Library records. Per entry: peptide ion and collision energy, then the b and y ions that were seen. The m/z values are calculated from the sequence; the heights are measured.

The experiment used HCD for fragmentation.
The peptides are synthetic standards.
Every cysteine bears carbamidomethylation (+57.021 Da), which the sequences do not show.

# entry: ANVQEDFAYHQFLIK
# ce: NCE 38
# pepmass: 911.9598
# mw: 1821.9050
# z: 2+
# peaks
mz[147.113]=21 = y1
mz[186.087]=100 = b2
mz[260.197]=13 = y2
mz[285.156]=23 = b3
mz[373.281]=5 = y3
mz[520.349]=10 = y4
mz[542.257]=2 = b5
mz[648.408]=8 = y5
mz[657.284]=2 = b6
mz[785.467]=12 = y6
mz[948.530]=6 = y7
mz[1019.567]=4 = y8
mz[1038.453]=5 = b9
mz[1166.636]=2 = y9
mz[1281.663]=4 = y10

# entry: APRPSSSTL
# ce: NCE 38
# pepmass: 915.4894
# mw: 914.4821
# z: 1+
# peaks
mz[169.097]=14 = b2
mz[325.198]=100 = b3
mz[591.298]=65 = y6
mz[747.400]=24 = y7
mz[784.395]=30 = b8

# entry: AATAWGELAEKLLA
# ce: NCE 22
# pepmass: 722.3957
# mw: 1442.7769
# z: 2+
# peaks
mz[143.081]=2 = b2
mz[203.139]=41 = y2
mz[244.129]=7 = b3
mz[315.166]=15 = b4
mz[316.223]=5 = y3
mz[444.318]=9 = y4
mz[501.246]=17 = b5
mz[558.267]=4 = b6
mz[564.788]=81 = b11++
mz[573.361]=8 = y5
mz[600.835]=1 = y11++
mz[621.330]=100 = b12++
mz[644.398]=11 = y6
mz[651.359]=3 = y12++
mz[677.872]=78 = b13++
mz[686.877]=1 = y13++
mz[687.310]=8 = b7
mz[757.482]=7 = y7
mz[800.394]=11 = b8
mz[871.431]=6 = b9
mz[886.524]=5 = y8
mz[943.546]=27 = y9
mz[1000.473]=15 = b10
mz[1128.568]=27 = b11
mz[1129.625]=22 = y10
mz[1200.662]=3 = y11
mz[1241.652]=63 = b12

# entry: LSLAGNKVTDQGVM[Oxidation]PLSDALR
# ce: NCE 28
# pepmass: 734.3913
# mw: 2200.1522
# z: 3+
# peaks
mz[175.119]=7 = y1
mz[201.123]=15 = b2
mz[288.203]=2 = y2
mz[314.207]=3 = b3
mz[359.240]=6 = y3
mz[385.245]=4 = b4
mz[386.222]=16 = y7++
mz[459.739]=25 = y8++
mz[474.267]=3 = y4
mz[500.277]=2 = b10++
mz[509.273]=5 = y9++
mz[561.299]=14 = y5
mz[564.306]=3 = b11++
mz[592.817]=11 = b12++
mz[601.814]=2 = y11++
mz[642.351]=6 = b13++
mz[674.383]=4 = y6
mz[715.869]=5 = b14++
mz[771.436]=100 = y7
mz[783.472]=5 = b8
mz[864.453]=4 = b17++
mz[908.965]=9 = y17++
mz[918.471]=34 = y8
mz[944.483]=10 = y18++
mz[1044.541]=4 = y20++
mz[1074.561]=5 = y10
mz[1127.605]=4 = b11
mz[1184.627]=9 = b12
mz[1283.695]=7 = b13

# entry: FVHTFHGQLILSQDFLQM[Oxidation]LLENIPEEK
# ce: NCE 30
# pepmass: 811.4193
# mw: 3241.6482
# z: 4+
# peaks
mz[147.113]=10 = y1
mz[247.144]=9 = b2
mz[276.155]=9 = y2
mz[384.203]=3 = b3
mz[477.733]=16 = b8++
mz[485.251]=4 = b4
mz[502.251]=100 = y4
mz[534.275]=28 = b9++
mz[590.817]=28 = b10++
mz[615.335]=5 = y5
mz[647.359]=19 = b11++
mz[671.351]=5 = b17+++
mz[680.345]=3 = y11++
mz[690.875]=5 = b12++
mz[720.363]=13 = b18+++
mz[729.378]=12 = y6
mz[769.378]=4 = b6
mz[812.418]=66 = b14++
mz[858.420]=28 = y7
mz[885.952]=30 = b15++
mz[942.494]=14 = b16++
mz[971.504]=27 = y8
mz[1006.523]=9 = b17++
mz[1067.542]=5 = b9
mz[1080.041]=9 = b18++
mz[1084.589]=10 = y9
mz[1136.583]=4 = b19++
mz[1180.626]=14 = b10
mz[1293.710]=5 = b11

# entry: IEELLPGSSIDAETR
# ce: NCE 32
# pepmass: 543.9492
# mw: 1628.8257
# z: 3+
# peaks
mz[175.119]=21 = y1
mz[243.134]=59 = b2
mz[276.167]=10 = y2
mz[372.177]=54 = b3
mz[405.209]=19 = y3
mz[476.246]=43 = y4
mz[485.261]=53 = b4
mz[516.751]=24 = y10++
mz[591.273]=100 = y5
mz[598.345]=27 = b5
mz[704.357]=21 = y6
mz[791.389]=41 = y7
mz[878.421]=6 = y8
mz[926.483]=7 = b9
mz[935.443]=9 = y9
mz[1032.496]=16 = y10

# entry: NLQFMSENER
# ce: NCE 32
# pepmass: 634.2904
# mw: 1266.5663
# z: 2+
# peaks
mz[175.119]=11 = y1
mz[228.134]=24 = b2
mz[304.162]=3 = y2
mz[317.643]=1 = y5++
mz[356.193]=31 = b3
mz[383.163]=2 = y6++
mz[418.204]=12 = y3
mz[456.698]=1 = y7++
mz[503.261]=5 = b4
mz[520.727]=1 = y8++
mz[547.247]=10 = y4
mz[634.279]=65 = y5
mz[765.320]=58 = y6
mz[912.388]=100 = y7
mz[1040.447]=58 = y8
mz[1153.531]=1 = y9

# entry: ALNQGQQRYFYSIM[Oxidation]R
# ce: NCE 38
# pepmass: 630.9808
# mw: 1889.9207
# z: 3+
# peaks
mz[175.119]=100 = y1
mz[185.128]=95 = b2
mz[299.171]=22 = b3
mz[322.154]=10 = y2
mz[427.230]=3 = b4
mz[435.238]=10 = y3
mz[484.251]=3 = b5
mz[522.270]=34 = y4
mz[576.287]=10 = y8++
mz[640.316]=10 = y9++
mz[685.334]=34 = y5
mz[685.336]=34 = b11++
mz[704.346]=7 = y10++
mz[732.856]=43 = y11++
mz[796.886]=21 = y12++
mz[832.402]=9 = y6
mz[853.907]=23 = y13++
mz[896.470]=3 = b8
mz[995.466]=12 = y7
mz[1059.533]=3 = b9

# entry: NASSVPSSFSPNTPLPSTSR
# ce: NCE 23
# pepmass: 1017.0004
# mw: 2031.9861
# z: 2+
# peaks
mz[186.087]=8 = b2
mz[262.151]=2 = y2
mz[273.119]=4 = b3
mz[360.151]=11 = b4
mz[363.199]=2 = y3
mz[459.220]=36 = b5
mz[547.283]=39 = y5
mz[643.305]=2 = b7
mz[730.337]=4 = b8
mz[757.420]=28 = y7
mz[787.894]=100 = y15++
mz[837.428]=10 = y16++
mz[858.468]=4 = y8
mz[877.405]=8 = b9
mz[880.944]=6 = y17++
mz[924.460]=15 = y18++
mz[959.979]=2 = y19++
mz[964.437]=15 = b10
mz[1069.564]=37 = y10
mz[1156.596]=28 = y11
mz[1175.533]=2 = b12
mz[1276.580]=12 = b13
mz[1303.664]=10 = y12
mz[1390.696]=5 = y13
mz[1477.728]=2 = y14
mz[1486.717]=10 = b15
mz[1574.781]=84 = y15

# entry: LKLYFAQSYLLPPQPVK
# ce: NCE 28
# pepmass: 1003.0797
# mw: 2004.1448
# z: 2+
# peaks
mz[147.113]=2 = y1
mz[242.186]=10 = b2
mz[343.234]=19 = y3
mz[355.270]=7 = b3
mz[518.334]=4 = b4
mz[568.345]=4 = y5
mz[665.398]=100 = y6
mz[665.402]=100 = b5
mz[736.439]=5 = b6
mz[778.482]=9 = y7
mz[864.498]=5 = b7
mz[891.566]=5 = y8
mz[946.538]=4 = y16++
mz[1054.630]=6 = y9
mz[1114.593]=2 = b9
mz[1141.662]=13 = y10
mz[1227.677]=9 = b10
mz[1269.720]=8 = y11
mz[1340.757]=50 = y12
mz[1340.761]=50 = b11
mz[1487.826]=9 = y13
mz[1650.889]=4 = y14

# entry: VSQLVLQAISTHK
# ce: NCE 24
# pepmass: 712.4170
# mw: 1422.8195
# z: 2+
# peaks
mz[147.113]=11 = y1
mz[187.108]=4 = b2
mz[284.172]=8 = y2
mz[315.166]=32 = b3
mz[385.219]=11 = y3
mz[428.250]=53 = b4
mz[449.261]=1 = y8++
mz[472.251]=41 = y4
mz[498.795]=1 = y9++
mz[527.319]=38 = b5
mz[555.338]=6 = y10++
mz[585.336]=19 = y5
mz[619.367]=29 = y11++
mz[640.403]=19 = b6
mz[656.373]=30 = y6
mz[662.883]=35 = y12++
mz[768.461]=5 = b7
mz[784.431]=44 = y7
mz[839.499]=11 = b8
mz[897.515]=100 = y8
mz[952.583]=13 = b9
mz[996.584]=59 = y9
mz[1039.615]=1 = b10
mz[1109.668]=27 = y10
mz[1237.726]=4 = y11
mz[1277.721]=4 = b12
mz[1324.758]=2 = y12

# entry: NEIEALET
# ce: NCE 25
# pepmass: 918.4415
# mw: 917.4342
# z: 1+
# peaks
mz[244.093]=32 = b2
mz[249.108]=4 = y2
mz[357.177]=45 = b3
mz[362.192]=2 = y3
mz[433.229]=3 = y4
mz[486.219]=43 = b4
mz[557.257]=100 = b5
mz[562.272]=8 = y5
mz[670.341]=48 = b6
mz[675.356]=3 = y6
mz[799.383]=20 = b7